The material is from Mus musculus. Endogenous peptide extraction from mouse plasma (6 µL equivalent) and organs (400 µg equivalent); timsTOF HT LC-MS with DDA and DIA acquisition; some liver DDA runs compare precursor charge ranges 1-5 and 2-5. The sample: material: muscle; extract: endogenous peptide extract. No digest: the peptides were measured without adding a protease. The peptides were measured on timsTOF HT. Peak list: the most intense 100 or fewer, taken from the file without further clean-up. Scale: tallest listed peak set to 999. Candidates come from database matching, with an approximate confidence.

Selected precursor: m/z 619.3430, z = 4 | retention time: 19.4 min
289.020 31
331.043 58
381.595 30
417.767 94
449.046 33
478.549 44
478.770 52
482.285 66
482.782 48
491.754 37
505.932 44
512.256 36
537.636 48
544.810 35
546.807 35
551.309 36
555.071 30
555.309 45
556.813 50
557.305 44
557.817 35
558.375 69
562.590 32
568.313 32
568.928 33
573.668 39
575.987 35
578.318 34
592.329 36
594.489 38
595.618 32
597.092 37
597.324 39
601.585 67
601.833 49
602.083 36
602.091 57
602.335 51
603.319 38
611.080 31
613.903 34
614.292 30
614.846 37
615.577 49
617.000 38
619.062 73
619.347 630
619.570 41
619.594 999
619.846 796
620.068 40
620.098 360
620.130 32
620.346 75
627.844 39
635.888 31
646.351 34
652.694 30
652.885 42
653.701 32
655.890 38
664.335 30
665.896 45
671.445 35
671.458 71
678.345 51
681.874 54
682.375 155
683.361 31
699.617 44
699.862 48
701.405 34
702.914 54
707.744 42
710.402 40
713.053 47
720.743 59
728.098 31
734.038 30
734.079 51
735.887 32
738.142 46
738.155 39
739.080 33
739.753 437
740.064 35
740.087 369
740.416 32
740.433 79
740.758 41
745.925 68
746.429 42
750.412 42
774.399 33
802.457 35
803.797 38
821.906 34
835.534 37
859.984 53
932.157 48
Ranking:
1. AWGGKKENLKAAQEEYIKRALA [very high]
PTMs: none | Theoretical neutral mass: 2473.3441 Da | Mass error: -0.5 ppm | Bond coverage: 13 of 21 | Protein's organism: Mus musculus | Neutral mass: 2473.343 Da
Peak annotations: [(417.767, "y7²⁺"), (482.285, "y8²⁺"), (482.782, "y8²⁺+i"), (546.807, "y9²⁺"), (556.813, "b10²⁺"), (558.375, "y5"), (592.329, "b11²⁺"), (601.585, "y21⁴⁺"), (601.833, "y10-H2O²⁺"), (602.335, "y10-H2O²⁺+i"), (614.846, "p-H2O⁴⁺"), (619.347, "p⁴⁺"), (619.594, "p⁴⁺+i"), (619.846, "p⁴⁺+2i"), (620.098, "p⁴⁺+3i"), (627.844, "b12²⁺"), (646.351, "y11²⁺"), (671.458, "y6"), (681.874, "y12²⁺"), (682.375, "b18³⁺"), (683.361, "b13-NH3²⁺"), (720.743, "y19³⁺"), (739.753, "y20³⁺"), (740.087, "y20³⁺+i"), (740.416, "y20³⁺+2i"), (745.925, "y13²⁺"), (746.429, "y13²⁺+i")]